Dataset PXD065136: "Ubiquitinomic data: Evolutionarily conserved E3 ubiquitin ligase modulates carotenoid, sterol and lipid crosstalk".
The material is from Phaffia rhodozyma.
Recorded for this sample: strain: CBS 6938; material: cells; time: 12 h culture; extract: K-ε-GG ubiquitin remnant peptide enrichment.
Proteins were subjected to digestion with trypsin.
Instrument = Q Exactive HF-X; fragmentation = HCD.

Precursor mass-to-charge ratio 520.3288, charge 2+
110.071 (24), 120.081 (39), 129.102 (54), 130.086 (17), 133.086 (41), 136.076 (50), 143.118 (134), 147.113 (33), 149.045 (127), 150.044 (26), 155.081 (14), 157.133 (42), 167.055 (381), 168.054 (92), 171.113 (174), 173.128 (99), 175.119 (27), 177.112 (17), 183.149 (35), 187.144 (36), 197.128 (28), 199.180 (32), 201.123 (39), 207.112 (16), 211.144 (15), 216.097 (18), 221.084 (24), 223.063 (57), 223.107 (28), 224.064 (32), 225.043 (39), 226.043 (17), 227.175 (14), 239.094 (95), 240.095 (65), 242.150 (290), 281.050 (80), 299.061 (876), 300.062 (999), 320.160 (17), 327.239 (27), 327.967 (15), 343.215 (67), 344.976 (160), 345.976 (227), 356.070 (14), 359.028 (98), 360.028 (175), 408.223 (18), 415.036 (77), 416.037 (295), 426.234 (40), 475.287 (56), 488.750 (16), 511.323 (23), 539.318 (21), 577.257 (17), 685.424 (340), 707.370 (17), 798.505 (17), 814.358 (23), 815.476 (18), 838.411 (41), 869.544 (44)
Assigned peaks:
685.424: y6
242.150: b3
171.113: b2
143.118: a2
343.215: y6++
475.287: y4
129.102: y1-H2O
869.544: y8
147.113: y1
511.323: prec-H2O++
798.505: y7
130.086: y1-NH3
Putative peptide: AVAIPISQLK (99%)
Chemical formula: C48H86N12O13
Calculated monoisotopic mass: 1038.6437 Da
Matched intensity: 21%
Cleavages seen: 5 of 9
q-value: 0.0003
Taxon: Phaffia rhodozyma
Residues whose order the peaks leave open: A1-V2, P5-I6, S7-L9